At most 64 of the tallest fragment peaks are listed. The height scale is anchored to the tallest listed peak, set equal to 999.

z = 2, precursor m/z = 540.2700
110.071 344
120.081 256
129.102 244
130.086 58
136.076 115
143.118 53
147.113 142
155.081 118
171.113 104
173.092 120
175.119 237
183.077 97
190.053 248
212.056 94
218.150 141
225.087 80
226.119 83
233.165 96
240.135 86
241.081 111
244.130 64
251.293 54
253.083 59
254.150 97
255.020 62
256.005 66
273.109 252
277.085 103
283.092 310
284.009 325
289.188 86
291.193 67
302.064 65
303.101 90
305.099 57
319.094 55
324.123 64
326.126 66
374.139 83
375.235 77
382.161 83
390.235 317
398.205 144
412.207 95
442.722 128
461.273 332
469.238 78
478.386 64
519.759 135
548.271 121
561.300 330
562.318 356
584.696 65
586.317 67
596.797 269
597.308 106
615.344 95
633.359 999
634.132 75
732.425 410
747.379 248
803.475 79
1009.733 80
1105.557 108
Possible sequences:
1. M[+15.9949]EAVATATAAK (90%)
Chemical formula: C44H78N12O17S
From protein: Coiled-coil domain-containing protein 97 (CCDC97, Q96F63)
Protein positions: 1-11
Protein's organism: Homo sapiens
Residues the ladder does not order: M1-E2
What each peak is: 147.113: y1; 218.150: y2; 289.188: y3; 390.235: y4; 461.273: y5; 562.318: y6; 633.359: y7; 732.425: y8; 277.085: b2; 129.102: y1-H2O; 130.086: y1-NH3; 615.344: y7-H2O; 226.119: int ATA-H2O; 244.130: int ATA

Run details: Origin (species): Homo sapiens. For digestion, trypsin was used. The peptide ions were fragmented by HCD.